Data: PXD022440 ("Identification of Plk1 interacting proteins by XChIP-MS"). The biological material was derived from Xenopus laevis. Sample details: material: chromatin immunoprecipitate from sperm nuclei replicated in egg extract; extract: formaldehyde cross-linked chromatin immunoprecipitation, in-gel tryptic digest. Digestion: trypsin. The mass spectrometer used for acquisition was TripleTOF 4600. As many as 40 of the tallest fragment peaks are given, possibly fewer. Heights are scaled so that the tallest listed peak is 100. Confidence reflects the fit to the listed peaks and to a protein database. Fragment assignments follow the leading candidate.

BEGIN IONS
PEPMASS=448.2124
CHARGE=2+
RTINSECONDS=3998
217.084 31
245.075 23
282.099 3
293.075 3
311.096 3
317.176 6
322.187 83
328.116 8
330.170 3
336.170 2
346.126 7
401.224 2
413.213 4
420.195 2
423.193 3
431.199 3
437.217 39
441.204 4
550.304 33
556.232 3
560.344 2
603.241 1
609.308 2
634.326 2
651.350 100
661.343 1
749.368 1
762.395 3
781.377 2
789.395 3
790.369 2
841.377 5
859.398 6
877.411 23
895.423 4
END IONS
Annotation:
y(2)+ +FR: 322.187
y(3)+ +D: 437.217
y(4)+ +I: 550.304
y(5)+ +T: 651.350
b(2)+ +DE: 245.075
b(3)+ +T: 346.126
y(3)-NH3+: 420.195
y(5)-NH3+: 634.326
y(5)-H2O++: 317.176
y(6)-H2O+: 762.395
b(3)-H2O+: 328.116
b(4)-H2O+: 441.204
b(5)-H2O+: 556.232
a(2)+: 217.084
prec+: 895.423
internal-TID: 330.170
Putative peptide: DETIDFR, near certain
PTMs: none; Chemical formula: C38H58N10O15; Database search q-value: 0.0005; Organism: Xenopus laevis; Measured neutral mass: 894.410 Da; Order not fixed by the main ion series: D1-E2, F6-R7